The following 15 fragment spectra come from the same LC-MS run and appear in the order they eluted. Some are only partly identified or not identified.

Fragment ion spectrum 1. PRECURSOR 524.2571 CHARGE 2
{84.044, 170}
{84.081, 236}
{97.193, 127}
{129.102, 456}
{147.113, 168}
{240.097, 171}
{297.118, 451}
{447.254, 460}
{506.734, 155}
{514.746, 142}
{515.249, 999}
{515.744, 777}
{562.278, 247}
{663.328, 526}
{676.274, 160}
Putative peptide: KEQEEAWK
Conf.: 0.30
Measured neutral mass: 1046.500 Da
Assignments: 84.044 (immonium E-H2O), 84.081 (immonium K-NH3), 129.102 (y1-H2O+), 147.113 (y1+), 515.249 (b4+), 515.744 (precursor-NH3++)

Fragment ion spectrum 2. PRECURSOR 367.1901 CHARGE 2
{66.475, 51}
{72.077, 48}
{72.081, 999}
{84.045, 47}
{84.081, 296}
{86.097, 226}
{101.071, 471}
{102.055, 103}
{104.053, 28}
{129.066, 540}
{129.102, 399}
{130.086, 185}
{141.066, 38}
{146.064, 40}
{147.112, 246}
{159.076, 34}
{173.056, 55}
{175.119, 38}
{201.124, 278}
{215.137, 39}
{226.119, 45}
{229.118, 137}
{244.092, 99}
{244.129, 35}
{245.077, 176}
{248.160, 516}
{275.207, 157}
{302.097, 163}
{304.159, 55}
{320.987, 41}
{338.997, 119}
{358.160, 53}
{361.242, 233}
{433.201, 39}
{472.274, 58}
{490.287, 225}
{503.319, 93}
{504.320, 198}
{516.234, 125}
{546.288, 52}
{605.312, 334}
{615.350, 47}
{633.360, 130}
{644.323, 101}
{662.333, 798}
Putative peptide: not identified
Measured neutral mass: 732.366 Da

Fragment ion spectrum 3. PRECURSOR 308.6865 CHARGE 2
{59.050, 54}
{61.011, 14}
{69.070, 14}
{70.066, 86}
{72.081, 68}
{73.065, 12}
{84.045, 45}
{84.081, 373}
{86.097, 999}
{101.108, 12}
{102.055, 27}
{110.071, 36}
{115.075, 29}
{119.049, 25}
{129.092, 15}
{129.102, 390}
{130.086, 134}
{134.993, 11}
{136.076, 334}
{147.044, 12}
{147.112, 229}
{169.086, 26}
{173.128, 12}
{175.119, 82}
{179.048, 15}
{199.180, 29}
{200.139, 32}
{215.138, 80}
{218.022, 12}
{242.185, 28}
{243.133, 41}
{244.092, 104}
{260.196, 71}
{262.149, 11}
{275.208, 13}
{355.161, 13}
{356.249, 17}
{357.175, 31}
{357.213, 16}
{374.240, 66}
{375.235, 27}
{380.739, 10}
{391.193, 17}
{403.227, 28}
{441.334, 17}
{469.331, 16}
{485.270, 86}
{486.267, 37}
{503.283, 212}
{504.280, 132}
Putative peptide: no confident match
Measured neutral mass: 615.358 Da

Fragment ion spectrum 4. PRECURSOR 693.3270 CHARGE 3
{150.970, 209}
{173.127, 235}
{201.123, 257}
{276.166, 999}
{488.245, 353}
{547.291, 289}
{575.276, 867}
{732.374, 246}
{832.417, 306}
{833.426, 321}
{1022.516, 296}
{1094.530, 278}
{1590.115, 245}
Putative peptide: LSQSVYHGASSEGSLSPDTR
Conf.: 0.90
Modified residues: none; Organism: Macaca mulatta; Measured neutral mass: 2076.959 Da; Stretches of unproven order: L1-S2, Q3-E12, G13-L15, P17-D18, T19-R20
Assignments: 173.127 (a2+), 201.123 (b2+), 276.166 (y2+), 488.245 (y4+), 575.276 (y5+), 832.417 (y8+), 833.426 (y8+ iso1)

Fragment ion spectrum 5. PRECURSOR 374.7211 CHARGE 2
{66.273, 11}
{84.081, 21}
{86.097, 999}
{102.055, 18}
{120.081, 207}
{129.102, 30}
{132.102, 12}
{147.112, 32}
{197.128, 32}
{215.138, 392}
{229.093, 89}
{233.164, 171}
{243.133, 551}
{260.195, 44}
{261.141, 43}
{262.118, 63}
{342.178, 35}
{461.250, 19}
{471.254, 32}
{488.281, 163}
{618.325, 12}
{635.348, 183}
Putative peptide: unassigned
Measured neutral mass: 747.428 Da

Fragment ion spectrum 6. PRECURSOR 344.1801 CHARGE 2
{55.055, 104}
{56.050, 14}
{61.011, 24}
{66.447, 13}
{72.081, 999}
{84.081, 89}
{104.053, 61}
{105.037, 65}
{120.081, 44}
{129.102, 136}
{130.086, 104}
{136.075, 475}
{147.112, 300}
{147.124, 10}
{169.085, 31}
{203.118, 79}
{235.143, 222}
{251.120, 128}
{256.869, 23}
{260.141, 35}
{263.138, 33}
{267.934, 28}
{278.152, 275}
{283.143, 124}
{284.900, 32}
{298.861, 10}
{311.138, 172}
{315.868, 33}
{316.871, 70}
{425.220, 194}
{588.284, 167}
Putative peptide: no confident match
Measured neutral mass: 686.346 Da

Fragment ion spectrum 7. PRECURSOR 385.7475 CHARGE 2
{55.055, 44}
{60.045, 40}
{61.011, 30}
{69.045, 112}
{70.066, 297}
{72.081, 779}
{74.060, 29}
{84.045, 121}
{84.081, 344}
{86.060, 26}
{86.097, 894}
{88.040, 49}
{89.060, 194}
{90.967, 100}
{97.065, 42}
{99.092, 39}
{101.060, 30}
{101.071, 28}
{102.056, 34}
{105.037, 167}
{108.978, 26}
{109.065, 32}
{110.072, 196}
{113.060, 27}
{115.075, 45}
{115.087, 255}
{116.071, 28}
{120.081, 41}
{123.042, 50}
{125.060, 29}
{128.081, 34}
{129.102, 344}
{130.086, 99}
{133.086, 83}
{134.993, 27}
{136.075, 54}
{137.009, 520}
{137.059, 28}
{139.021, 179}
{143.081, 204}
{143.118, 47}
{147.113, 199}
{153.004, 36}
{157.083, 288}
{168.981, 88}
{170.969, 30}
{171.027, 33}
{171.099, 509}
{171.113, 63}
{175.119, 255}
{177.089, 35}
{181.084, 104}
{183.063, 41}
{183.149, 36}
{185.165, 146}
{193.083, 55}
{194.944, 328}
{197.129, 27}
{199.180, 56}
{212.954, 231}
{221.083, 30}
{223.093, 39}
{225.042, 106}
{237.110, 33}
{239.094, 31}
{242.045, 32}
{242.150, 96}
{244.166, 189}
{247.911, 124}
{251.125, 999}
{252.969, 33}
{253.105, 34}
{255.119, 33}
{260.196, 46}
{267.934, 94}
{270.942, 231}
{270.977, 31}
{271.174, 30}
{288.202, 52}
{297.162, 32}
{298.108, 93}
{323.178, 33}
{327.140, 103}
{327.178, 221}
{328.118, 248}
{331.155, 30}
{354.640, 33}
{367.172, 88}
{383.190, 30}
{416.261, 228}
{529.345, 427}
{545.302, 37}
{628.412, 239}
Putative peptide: AAVLQLR
Conf.: 0.55
Measured neutral mass: 769.480 Da
Assignments: 72.081 (immonium V), 84.045 (immonium Q-NH3), 86.097 (immonium L/I), 101.071 (immonium Q), 115.087 (a2+), 143.081 (b2+), 175.119 (y1+), 242.150 (b3+), 271.174 (y2-NH3+), 288.202 (y2+), 416.261 (y3+), 529.345 (y4+), 628.412 (y5+)

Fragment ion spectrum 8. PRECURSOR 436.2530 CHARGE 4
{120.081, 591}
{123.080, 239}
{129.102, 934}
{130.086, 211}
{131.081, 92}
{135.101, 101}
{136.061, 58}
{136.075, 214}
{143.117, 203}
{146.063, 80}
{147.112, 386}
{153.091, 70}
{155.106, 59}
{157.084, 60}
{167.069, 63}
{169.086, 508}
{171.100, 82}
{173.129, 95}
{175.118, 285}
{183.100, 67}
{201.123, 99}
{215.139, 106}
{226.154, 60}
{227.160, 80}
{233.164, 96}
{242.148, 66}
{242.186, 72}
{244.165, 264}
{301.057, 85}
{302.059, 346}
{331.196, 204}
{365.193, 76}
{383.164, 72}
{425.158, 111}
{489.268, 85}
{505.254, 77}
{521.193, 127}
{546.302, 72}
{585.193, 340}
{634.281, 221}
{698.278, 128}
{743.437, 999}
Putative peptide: unknown
Measured neutral mass: 1740.983 Da

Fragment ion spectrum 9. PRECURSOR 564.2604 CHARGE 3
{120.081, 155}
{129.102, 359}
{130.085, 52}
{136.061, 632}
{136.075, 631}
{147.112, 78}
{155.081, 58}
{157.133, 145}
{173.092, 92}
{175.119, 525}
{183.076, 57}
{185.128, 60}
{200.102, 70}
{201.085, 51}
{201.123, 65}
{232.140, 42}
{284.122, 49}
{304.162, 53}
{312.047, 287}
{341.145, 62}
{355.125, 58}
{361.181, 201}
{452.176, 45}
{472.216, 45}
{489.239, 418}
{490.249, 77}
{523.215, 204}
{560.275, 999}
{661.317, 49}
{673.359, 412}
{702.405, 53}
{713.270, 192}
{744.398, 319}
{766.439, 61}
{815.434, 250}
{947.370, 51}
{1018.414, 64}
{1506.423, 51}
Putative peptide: not identified
Measured neutral mass: 1689.759 Da

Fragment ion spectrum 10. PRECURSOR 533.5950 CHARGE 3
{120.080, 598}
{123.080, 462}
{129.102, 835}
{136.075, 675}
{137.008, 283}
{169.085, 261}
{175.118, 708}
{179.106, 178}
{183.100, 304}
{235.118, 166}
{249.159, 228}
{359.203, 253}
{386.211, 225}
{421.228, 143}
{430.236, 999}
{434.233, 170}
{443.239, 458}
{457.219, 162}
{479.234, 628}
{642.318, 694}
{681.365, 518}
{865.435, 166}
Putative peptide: no peptide assigned
Measured neutral mass: 1597.763 Da

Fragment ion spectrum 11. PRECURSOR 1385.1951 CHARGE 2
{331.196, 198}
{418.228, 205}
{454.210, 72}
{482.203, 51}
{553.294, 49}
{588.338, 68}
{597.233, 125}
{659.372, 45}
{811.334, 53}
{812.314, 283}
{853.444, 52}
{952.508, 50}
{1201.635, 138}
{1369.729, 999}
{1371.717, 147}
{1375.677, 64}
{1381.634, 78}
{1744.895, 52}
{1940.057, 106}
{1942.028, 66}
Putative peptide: no reliable match
Measured neutral mass: 2768.376 Da
Several fragments fit a peptide of similar m/z: QPSWDQSPVSSTVPAPSSLSAAAVSPSK, charge 2, m/z 1384.69; its peaks: 331.196 (y3+), 418.228 (y4+), 588.338 (y6+), 659.372 (y7+), 1201.635 (y13+), 1369.729 (y15+)

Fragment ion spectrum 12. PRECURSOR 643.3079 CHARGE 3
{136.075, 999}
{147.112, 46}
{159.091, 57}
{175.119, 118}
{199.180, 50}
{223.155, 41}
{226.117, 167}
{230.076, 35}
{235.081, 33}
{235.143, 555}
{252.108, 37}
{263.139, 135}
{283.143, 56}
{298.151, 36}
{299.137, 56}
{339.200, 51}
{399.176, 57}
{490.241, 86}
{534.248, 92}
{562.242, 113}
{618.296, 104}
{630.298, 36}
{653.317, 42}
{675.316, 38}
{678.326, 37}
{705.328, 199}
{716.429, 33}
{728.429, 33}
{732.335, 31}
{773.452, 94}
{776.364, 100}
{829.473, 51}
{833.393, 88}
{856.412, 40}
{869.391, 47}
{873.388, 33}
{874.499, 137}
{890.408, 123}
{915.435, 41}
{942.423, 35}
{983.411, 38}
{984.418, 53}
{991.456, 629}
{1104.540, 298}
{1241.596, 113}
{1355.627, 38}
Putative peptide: no reliable match
Measured neutral mass: 1926.902 Da

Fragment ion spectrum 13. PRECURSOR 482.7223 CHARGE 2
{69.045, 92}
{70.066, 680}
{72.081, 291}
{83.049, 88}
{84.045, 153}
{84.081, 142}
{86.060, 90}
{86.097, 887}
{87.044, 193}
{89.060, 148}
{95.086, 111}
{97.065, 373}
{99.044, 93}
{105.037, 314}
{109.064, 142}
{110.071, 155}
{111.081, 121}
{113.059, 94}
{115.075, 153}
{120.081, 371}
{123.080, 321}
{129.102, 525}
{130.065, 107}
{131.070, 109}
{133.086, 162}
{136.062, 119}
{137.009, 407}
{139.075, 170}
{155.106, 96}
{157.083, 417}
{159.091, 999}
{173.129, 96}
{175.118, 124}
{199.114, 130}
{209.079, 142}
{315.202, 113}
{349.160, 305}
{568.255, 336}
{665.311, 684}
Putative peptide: no reliable match
Measured neutral mass: 963.430 Da

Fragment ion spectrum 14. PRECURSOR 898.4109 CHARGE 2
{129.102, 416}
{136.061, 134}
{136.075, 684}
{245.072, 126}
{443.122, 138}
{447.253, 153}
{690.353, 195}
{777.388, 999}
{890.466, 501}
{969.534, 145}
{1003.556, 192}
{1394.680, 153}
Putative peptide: unassigned
Measured neutral mass: 1794.807 Da

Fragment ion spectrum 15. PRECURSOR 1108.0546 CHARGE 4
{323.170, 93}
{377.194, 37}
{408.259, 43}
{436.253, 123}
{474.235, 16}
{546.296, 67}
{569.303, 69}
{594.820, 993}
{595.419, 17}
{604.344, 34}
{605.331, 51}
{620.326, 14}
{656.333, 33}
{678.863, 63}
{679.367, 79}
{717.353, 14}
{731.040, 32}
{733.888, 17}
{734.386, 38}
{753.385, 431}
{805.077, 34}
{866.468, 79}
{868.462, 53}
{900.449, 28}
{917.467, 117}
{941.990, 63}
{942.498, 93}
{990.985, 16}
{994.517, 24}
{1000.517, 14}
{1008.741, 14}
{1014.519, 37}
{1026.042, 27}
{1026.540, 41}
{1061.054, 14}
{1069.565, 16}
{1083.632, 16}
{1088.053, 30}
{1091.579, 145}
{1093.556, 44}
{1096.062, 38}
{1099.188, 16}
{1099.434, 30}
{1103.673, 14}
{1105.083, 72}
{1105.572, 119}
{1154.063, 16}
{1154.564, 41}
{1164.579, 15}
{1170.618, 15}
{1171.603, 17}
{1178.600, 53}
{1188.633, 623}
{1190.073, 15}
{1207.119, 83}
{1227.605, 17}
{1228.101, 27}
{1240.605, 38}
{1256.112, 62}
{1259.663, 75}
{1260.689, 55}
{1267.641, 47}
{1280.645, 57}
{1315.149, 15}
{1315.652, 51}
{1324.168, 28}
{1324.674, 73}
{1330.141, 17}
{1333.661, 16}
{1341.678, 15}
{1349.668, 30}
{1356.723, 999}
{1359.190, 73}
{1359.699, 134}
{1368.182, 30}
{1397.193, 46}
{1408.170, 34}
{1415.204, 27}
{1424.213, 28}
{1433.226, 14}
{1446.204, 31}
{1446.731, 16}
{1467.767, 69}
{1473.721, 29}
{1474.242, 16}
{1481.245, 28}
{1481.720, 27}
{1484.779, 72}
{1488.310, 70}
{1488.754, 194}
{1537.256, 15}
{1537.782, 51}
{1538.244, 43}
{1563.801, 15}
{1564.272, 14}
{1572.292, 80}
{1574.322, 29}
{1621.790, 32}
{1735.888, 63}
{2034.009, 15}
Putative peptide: no reliable match
Measured neutral mass: 4428.189 Da

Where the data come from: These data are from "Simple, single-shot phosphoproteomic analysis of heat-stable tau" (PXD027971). The study covers Macaca mulatta and Rattus norvegicus. Conditions of this sample: material: dorsolateral prefrontal cortex; time: 7 years of age; age group: young; extract: heat-stable fraction, total lysate (unenriched). The proteins were cleaved with trypsin. Mass spectrometer: Q Exactive.